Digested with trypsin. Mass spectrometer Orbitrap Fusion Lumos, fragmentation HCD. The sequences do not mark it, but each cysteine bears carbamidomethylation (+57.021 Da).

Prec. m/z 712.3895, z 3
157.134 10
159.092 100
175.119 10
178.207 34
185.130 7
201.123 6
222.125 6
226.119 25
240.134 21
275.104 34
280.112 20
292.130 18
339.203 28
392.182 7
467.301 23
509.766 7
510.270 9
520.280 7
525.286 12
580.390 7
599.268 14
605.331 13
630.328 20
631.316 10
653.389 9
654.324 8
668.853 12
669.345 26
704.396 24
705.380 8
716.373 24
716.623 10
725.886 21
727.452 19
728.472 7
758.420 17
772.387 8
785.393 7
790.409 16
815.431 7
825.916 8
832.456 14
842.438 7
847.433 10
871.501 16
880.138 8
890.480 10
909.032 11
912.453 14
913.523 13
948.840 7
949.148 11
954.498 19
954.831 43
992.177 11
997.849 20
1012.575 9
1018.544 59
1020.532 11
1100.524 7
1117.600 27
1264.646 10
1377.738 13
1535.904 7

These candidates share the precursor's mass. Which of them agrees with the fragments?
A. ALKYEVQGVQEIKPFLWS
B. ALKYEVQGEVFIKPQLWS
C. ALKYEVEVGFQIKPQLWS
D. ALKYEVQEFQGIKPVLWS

Which one? B, ALKYEVQGEVFIKPQLWS. A count of matched b and y ions gives 6 for A, 13 for B, 10 for C and 6 for D.

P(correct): 0.99
Peak labels: 157.134: a2+, 159.092: Imm-W, 185.130: b2+, 292.130: y2+, 339.203: internal-PQL, 392.182: internal-YEV, 467.301: internal-IKPQ, 509.766: b9++, 520.280: internal-KYEV, 525.286: internal-PQLW, 605.331: b5+, 630.328: y5+, 704.396: b6+, 716.373: y12++, 758.420: y6+, 815.431: b7-NH3+, 832.456: b7+, 871.501: y7+, 913.523: b16-H2O++, 1117.600: b10+, 1264.646: b11+, 1377.738: b12+